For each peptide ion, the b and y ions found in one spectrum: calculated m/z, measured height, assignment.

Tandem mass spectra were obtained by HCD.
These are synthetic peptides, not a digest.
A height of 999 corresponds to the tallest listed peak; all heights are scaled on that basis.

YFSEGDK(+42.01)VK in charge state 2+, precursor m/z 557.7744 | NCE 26
147.113 50 y1
311.139 210 b2
398.171 30 b3
416.287 30 y3
476.243 20 y8²⁺
588.335 170 y5
717.378 120 y6
804.410 999 y7
951.478 160 y8

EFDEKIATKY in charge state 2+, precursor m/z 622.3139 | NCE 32
182.081 672 y1
277.118 229 b2
310.176 999 y2
362.224 49 y6²⁺
392.145 262 b3
411.224 426 y3
426.745 197 y7²⁺
482.261 737 y4
484.258 328 y8²⁺
521.188 180 b4
531.777 508 b9²⁺
557.793 377 y9²⁺
595.345 491 y5
649.283 164 b5
723.440 491 y6
762.367 344 b6
833.404 360 b7
852.483 377 y7
934.452 213 b8
967.509 917 y8
1062.547 98 b9
1114.578 82 y9

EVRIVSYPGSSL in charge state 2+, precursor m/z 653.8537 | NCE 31
132.102 90 y1
219.134 290 y2
306.166 50 y3
363.187 10 y4
385.219 40 b3
460.240 769 y5
472.764 20 b8²⁺
498.303 30 b4
501.274 30 b9²⁺
544.790 20 b10²⁺
588.306 10 b11²⁺
597.372 120 b5
623.304 60 y6
684.404 160 b6
847.467 999 b7
1001.541 160 b9
1078.589 10 y10
1088.573 180 b10
1175.605 40 b11

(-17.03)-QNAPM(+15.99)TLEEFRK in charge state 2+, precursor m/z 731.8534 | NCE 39
147.113 240 y1
226.082 430 b2
297.119 170 b3
303.214 200 y2
394.172 210 b4
411.229 20 y6²⁺
450.282 589 y3
461.753 50 y7²⁺
535.271 60 y8²⁺
541.208 40 b5
579.325 490 y4
583.797 210 y9²⁺
642.255 20 b6
676.337 20 y11²⁺
708.367 779 y5
821.452 669 y6
922.499 999 y7
1069.535 170 y8
1166.587 80 y9

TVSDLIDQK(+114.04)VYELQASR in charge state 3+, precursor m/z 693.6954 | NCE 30
175.119 90 y1
201.123 669 b2
262.151 130 y2
288.155 90 b3
333.188 240 y3
403.182 90 b4
433.722 20 y7²⁺
461.247 310 y4
516.266 70 b5
574.331 400 y5
604.325 70 y9²⁺
629.350 40 b6
668.354 70 y10²⁺
703.373 420 y6
725.868 150 y11²⁺
744.377 20 b7
782.410 110 y12²⁺
838.952 70 y13²⁺
866.437 999 y7
872.436 20 b8
873.949 10 b14²⁺
896.465 50 y14²⁺
939.981 280 y15²⁺
965.505 470 y8
1114.574 20 b9
1207.643 130 y9
1213.642 20 b10
1335.702 60 y10
1450.729 150 y11
1563.812 10 y12

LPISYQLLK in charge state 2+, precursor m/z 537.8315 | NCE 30
147.113 60 y1
211.144 240 b2
260.197 30 y2
324.228 20 b3
373.281 10 y3
432.763 10 y7²⁺
481.289 999 y8²⁺
501.340 20 y4
664.403 60 y5
702.382 50 b6
751.435 430 y6
864.519 280 y7
961.572 150 y8